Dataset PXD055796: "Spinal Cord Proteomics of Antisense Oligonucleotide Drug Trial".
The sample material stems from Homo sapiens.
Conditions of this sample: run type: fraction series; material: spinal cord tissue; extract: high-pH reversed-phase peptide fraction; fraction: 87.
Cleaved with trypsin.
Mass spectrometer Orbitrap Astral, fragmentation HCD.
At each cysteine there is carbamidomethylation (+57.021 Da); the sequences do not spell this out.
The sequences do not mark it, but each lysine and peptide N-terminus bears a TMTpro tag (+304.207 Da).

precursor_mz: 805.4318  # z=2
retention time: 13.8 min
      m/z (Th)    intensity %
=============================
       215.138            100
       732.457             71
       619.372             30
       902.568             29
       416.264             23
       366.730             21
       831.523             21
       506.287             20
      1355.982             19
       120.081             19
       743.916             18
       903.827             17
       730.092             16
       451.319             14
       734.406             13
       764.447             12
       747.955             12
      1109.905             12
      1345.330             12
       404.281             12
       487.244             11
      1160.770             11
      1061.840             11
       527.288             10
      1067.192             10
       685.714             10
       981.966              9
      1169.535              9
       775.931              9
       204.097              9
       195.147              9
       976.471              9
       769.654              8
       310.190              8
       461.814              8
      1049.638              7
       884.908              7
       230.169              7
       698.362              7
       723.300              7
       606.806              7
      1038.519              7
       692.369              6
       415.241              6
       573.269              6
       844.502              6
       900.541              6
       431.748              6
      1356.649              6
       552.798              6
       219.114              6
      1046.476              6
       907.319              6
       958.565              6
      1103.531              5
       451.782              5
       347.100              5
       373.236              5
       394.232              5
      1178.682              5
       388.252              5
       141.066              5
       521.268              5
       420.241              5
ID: GGSLIVAFEGCPV (confidence 99%)
PTMs: only the fixed ones
Chemical formula: C66[13C]7H117N15[15N]2O21S
Backbone bonds with an ion: 8 of 12
From protein: Destrin (DSTN, P60981)
Location: 153-165
Protein's organism: Homo sapiens
Peptide ends: one end was not made by the enzyme
Residues the ladder does not order: G1-S3, G10-C11, P12-V13
Fragment ions:
| m/z | ion |
|---|---|
| 215.138 | y2 |
| 732.457 | b5 |
| 619.372 | b4 |
| 902.568 | b7 |
| 831.523 | b6 |
| 506.287 | b3 |
| 120.081 | immonium F |
| 1049.638 | b8 |
| 347.100 | internal EGC |
| 1178.682 | b9 |